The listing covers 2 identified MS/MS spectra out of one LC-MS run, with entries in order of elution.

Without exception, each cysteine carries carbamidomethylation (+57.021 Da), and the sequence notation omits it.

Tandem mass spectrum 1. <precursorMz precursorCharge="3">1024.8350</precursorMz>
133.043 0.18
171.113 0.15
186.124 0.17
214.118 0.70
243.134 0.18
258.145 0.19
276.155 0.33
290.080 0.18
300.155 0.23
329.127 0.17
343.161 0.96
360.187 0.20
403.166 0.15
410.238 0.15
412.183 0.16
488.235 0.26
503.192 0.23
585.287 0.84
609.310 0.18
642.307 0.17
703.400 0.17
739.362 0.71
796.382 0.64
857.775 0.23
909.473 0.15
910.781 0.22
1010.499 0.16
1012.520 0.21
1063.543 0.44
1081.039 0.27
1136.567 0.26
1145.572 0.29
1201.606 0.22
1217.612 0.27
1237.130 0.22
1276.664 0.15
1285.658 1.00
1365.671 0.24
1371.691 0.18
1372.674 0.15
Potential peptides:
1) [+43.0058]-GLECPALQHRPSPASGPGPGPGLGPGPPDEK (confidence 99%)
Peak annotations: 276.155 -> y2; 488.235 -> y4; 585.287 -> y5; 642.307 -> y6; 739.362 -> y7; 796.382 -> y8; 909.473 -> y9; 1063.543 -> y11; 1217.612 -> y13; 609.310 -> y13(2+); 1371.691 -> y15; 1012.520 -> y22(2+); 1081.039 -> y23(2+); 1201.606 -> y25(2+); 1237.130 -> y26(2+); 1285.658 -> y27(2+); 1365.671 -> y28(2+); 910.781 -> y28(3+); 214.118 -> b2; 343.161 -> b3; 503.192 -> b4; 258.145 -> y2-H2O; 1136.567 -> y24-NH3(2+); 1276.664 -> y27-H2O(2+); 186.124 -> a2; 171.113 -> int GL; 243.134 -> int LE; 290.080 -> int EC; 329.127 -> int CPA; 403.166 -> int LEC; 410.238 -> int PALQ; 703.400 -> int PALQHR; 133.043 -> C(cam) immonium

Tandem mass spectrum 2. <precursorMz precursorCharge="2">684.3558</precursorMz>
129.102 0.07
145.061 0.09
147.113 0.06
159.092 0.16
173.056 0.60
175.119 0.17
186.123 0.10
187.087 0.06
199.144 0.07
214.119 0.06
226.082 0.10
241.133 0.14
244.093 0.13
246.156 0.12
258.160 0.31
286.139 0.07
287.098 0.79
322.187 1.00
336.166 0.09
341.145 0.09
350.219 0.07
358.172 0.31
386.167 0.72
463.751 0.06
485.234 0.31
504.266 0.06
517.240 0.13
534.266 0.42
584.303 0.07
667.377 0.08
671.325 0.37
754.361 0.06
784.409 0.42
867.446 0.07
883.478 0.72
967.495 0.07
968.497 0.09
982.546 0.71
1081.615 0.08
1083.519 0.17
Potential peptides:
1) [+43.0058]-ENVVVIHPDFR (confidence 99%)
Peak annotations: 175.119 -> y1; 322.187 -> y2; 534.266 -> y4; 671.325 -> y5; 336.166 -> y5(2+); 784.409 -> y6; 883.478 -> y7; 982.546 -> y8; 1081.615 -> y9; 173.056 -> b1; 287.098 -> b2; 386.167 -> b3; 485.234 -> b4; 584.303 -> b5; 517.240 -> y4-NH3; 145.061 -> a1; 358.172 -> a3; 186.123 -> int NV-CO; 199.144 -> int VV; 214.119 -> int NV; 350.219 -> int VIH

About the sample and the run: The sample under study is from Homo sapiens. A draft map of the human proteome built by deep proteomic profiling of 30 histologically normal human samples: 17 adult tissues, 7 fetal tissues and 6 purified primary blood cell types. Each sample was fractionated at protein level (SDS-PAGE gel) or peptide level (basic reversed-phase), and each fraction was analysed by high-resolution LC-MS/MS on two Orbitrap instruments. Sample details: clinical group: histologically normal; time: adult; material: CD4+ T cells; extract: basic reversed-phase peptide fractionation; method: basic reversed-phase fractionation, LTQ Orbitrap Elite; fraction: 05. Proteolysis: trypsin. Dissociation method: HCD.